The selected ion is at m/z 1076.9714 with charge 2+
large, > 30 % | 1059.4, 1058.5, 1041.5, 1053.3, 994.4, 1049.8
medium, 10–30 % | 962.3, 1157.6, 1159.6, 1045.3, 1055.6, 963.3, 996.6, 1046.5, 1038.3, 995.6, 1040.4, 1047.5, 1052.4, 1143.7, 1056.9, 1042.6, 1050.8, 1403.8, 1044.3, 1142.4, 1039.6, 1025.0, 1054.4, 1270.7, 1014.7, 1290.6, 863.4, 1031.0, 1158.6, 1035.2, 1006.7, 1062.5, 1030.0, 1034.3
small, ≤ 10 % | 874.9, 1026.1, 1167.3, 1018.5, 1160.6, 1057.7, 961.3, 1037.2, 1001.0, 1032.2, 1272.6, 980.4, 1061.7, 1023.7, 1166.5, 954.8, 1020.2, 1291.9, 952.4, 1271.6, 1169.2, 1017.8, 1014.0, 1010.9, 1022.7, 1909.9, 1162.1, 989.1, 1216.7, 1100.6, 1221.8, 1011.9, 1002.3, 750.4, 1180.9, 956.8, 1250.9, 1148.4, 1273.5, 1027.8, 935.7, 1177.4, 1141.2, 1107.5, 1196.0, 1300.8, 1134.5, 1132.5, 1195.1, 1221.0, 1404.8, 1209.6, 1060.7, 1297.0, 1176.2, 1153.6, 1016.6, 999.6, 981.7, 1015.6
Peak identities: y7+ at 750.4, y8+ at 863.4, y9+ at 994.4, y9+ iso1 at 995.6, b8+ at 996.6, y10+ at 1157.6, y10+ iso1 at 1158.6, b9+ at 1159.6, b9+ iso1 at 1160.6, y11+ at 1270.7, y11+ iso1 at 1271.6, b10-H2O+ at 1272.6, b10+ at 1290.6, b11+ at 1403.8, b11+ iso1 at 1404.8, b16+ at 1909.9
Top hit: LDYTENFLYMLDGGYNPQ 0.80
Neutral mass: 2151.928 Da

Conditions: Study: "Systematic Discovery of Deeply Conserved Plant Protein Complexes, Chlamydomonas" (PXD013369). organism=Chlamydomonas reinhardtii. Recorded for this sample: run type: fraction series; strain: UTEX 2337 (cell wall-less); material: whole cells; extract: nuclear extract (CelLytic PN kit); method: size exclusion fractionation (BioSep-SEC-s4000), Orbitrap Fusion; fraction: 34. Peptides were produced with trypsin as the protease. Low-resolution MS/MS; allow 0.5 m/z on fragment masses.